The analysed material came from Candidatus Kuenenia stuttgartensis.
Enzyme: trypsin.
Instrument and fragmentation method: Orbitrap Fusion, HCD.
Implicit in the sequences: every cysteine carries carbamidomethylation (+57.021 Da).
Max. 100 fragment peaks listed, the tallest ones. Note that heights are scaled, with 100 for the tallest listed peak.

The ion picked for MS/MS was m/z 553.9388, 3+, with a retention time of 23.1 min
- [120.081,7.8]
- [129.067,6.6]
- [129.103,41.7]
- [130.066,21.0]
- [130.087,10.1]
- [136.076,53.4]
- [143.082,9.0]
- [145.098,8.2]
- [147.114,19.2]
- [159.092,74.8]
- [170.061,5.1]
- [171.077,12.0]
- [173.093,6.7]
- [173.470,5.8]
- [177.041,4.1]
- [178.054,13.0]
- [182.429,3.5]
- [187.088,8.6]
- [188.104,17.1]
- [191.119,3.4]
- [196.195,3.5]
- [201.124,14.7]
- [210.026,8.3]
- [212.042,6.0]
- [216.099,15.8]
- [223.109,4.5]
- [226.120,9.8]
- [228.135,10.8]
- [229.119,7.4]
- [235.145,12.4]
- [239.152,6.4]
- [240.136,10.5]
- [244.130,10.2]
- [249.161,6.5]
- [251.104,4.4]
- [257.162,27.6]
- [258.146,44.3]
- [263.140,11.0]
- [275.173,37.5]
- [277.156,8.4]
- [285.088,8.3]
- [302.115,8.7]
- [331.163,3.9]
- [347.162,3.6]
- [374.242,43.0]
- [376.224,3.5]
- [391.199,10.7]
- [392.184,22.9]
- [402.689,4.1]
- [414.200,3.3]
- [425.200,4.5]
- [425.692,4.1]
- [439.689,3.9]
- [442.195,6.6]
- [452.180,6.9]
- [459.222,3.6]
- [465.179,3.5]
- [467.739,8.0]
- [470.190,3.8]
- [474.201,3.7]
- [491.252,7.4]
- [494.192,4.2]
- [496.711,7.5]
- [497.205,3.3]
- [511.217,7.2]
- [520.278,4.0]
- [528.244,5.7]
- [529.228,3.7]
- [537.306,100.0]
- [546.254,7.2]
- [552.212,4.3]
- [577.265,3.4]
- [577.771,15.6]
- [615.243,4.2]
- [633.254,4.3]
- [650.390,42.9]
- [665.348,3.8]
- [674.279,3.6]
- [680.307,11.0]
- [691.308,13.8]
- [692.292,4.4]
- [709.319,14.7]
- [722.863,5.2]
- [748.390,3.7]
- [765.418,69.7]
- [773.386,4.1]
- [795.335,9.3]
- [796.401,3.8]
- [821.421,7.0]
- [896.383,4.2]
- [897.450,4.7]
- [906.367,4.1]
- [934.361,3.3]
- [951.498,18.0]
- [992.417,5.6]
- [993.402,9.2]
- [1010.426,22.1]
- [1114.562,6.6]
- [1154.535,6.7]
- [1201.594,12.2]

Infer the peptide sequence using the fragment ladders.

The precursor's neutral mass is 1658.795 Da, given m/z 553.9388 and charge 3+.

y ladder, starting at 19.018 for water plus a proton, read from the C-terminus:
y1 147.114: +128.096 = K
y2 275.173: +128.059 = Q
y3 374.242: +99.069 = V
y4 537.306: +163.064 = Y
y5 650.390: +113.084 = L/I
y6 765.418: +115.028 = D
y7 951.498: +186.080 = W
y8 1114.562: +163.064 = Y
y9 1201.594: +87.032 = S
MH+ exceeds the last y ion by 458.21, corresponding to residues left unassigned

b ladder (N-terminus first), start = proton (1.007):
b2 216.099: +215.092 = a gap that could be N + T, or Q + S
b4 459.222: +243.123 = a gap that could be D + K, or R + S
b5 546.254: +87.032 = S
b6 709.319: +163.065 = Y
b8 1010.426: +301.107 = a gap that could be D + W

Partial sequence: <gap 215.092><gap 243.123>SYWDLYVQK. Leu and Ile weigh the same, so both are written L.

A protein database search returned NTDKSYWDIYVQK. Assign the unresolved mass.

215.092: NT, 215.091 by calculation
243.123: DK, 243.122 by calculation
The whole peptide comes to 1658.794 Da, against 1658.795 measured.

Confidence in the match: high
Fragment matches:
- y1, 147.114
- y2, 275.173
- y3, 374.242
- y4, 537.306
- y5, 650.390
- y6, 765.418
- y7, 951.498
- y8, 1114.562
- y9, 1201.594
- y10^2+, 665.348
- y11^2+, 722.863
- y12^2+, 773.386
- b2, 216.099
- b4, 459.222
- b5, 546.254
- b6, 709.319
- b8, 1010.426
- y1-H2O, 129.103
- y1-NH3, 130.087
- y2-H2O, 257.162
- y2-NH3, 258.146
- y4-NH3, 520.278
- y6-NH3, 748.390
- y7-NH3^2+, 467.739
- b4-NH3, 442.195
- b5-H2O, 528.244
- b5-NH3, 529.228
- b6-H2O, 691.308
- b6-NH3, 692.292
- b7-NH3^2+, 439.689
- b8-H2O, 992.417
- b8-NH3, 993.402
- b8-H2O^2+, 496.711
- b8-NH3^2+, 497.205
- a2, 188.104
- internal DI-CO, 201.124
- internal SY-CO, 223.109
- internal VQ, 228.135
- internal DI, 229.119
- internal YV-CO, 235.145
- internal DK, 244.130
- internal IY-CO, 249.161
- internal SY, 251.104
- internal YV, 263.140
- internal IY, 277.156
- internal WD, 302.115
- internal DKS, 331.163
- internal IYV, 376.224
- internal YVQ, 391.199
- internal DIY, 392.184
- internal YWD, 465.179
- internal DIYV, 491.252
- internal SYWD, 552.212
- imm(Y), 136.076
- imm(W), 159.092